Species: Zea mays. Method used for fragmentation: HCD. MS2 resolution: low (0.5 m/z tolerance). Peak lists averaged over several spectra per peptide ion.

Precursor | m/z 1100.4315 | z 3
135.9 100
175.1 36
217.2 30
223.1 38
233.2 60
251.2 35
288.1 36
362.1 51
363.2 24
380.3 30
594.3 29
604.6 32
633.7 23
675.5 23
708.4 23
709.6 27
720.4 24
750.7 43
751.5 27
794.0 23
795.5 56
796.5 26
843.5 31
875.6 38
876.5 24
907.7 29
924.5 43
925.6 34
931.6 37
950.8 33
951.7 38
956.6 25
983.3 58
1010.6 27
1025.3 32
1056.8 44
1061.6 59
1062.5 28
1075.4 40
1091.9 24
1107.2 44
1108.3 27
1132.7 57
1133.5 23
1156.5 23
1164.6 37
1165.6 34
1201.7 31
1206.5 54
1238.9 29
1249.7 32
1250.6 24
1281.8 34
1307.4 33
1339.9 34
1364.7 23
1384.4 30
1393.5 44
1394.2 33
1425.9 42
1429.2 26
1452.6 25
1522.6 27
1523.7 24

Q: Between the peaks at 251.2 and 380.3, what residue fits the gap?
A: Here the gap is 129.1, a match for glutamate (E) with its residue mass of 129.0.

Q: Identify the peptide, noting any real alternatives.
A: YSEAGDDSFDTM(+15.99)SQYSSFGM(+15.99)HESNSFGQR
Estimated confidence: confident

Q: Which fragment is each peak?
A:
y1+	175.1
y5+	594.3
y6+	708.4
y7+	795.5
y8+	924.5
y9+	1061.6
y14++	794.0
y15++	875.6
y17++	983.3
y18++	1056.8
y19++	1107.2
y20++	1164.6
y22++	1281.8
y24+++	931.6
y25+++	950.8
b2+	251.2
b3+	380.3
b2-H2O+	233.2
a2+	223.1
a14+	1522.6
y7+ isotope	796.5
y9+ isotope	1062.5

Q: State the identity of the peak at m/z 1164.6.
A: That's y20++ at m/z 1164.6, in other words the last 20 residues (DTMSQYSSFGMHESNSFGQR), charge 2+.

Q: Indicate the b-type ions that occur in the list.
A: b2 and b3.